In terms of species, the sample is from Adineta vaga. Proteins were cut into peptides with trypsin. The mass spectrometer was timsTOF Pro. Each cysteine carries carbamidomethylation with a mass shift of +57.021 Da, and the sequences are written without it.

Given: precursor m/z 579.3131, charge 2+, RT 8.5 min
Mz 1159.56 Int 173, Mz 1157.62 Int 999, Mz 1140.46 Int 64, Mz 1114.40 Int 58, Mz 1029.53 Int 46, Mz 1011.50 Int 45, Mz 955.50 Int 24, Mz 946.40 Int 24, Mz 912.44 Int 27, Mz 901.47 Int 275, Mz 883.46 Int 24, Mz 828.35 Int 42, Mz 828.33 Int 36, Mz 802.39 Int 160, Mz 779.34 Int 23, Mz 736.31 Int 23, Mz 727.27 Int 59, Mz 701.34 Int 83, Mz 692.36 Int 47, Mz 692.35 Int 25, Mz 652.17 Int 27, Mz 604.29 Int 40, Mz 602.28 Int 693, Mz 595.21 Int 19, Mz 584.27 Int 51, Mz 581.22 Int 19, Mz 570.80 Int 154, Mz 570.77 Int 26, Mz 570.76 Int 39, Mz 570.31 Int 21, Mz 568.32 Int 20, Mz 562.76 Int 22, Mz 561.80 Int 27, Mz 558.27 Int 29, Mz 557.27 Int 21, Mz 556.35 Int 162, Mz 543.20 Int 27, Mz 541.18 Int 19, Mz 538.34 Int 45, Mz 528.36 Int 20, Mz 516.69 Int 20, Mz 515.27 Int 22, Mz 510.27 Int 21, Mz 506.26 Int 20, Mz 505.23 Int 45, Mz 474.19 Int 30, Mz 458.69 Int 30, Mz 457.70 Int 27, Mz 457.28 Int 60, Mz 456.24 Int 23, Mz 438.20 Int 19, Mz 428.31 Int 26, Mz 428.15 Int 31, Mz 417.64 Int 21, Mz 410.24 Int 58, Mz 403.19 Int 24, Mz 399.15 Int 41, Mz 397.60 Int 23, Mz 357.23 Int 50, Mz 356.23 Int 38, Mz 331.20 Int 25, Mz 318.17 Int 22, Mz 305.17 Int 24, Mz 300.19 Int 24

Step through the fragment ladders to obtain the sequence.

The neutral mass is 1156.612 Da for the 2+ precursor at m/z 579.3131.

The y ions, taken from the C-terminus, build up from water plus a proton (19.018):
y(n) 505.23: +486.21 = a stretch of undetermined residues
y(n) 602.28: +97.05 = P
y(n) 701.34: +99.06 = V
y(n) 802.39: +101.05 = T
y(n) 901.47: +99.08 = V
y(n) 1029.53: +128.06 = Q
Going from the last y ion to the whole peptide (MH+): 128.09 = K

Starting from a proton (1.007), the b series reads from the N-terminus:
b(n) 356.23: +355.22 = a stretch of undetermined residues
b(n) 457.28: +101.05 = T
b(n) 556.35: +99.07 = V
b(n) 1011.50: +455.15 = a stretch of undetermined residues
Going from the last b ion to the whole peptide (MH+ minus water): 128.11 = K

The complement of y 505.23 lies 358.10 from b 1011.50: a stretch of undetermined residues

These steps get as far as KQVTVP[gap 358.10]K, leaving the gaps open.

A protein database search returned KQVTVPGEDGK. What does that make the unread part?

358.10 Da is GEDG, whose residues add up to 358.112.
The whole peptide comes to 1156.609 Da, against 1156.612 measured.

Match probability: 0.99
Interpreted peaks: 505.23 is y5, 602.28 is y6, 701.34 is y7, 802.39 is y8, 901.47 is y9, 1029.53 is y10, 515.27 is y10 2+, 356.23 is b3, 457.28 is b4, 556.35 is b5, 1011.50 is b10, 506.26 is b10 2+, 584.27 is y6-H2O, 883.46 is y9-H2O, 538.34 is b5-H2O, 528.36 is a5, 570.31 is p-H2O 2+, 570.80 is p-NH3 2+, 1157.62 is p, 399.15 is int(PGED)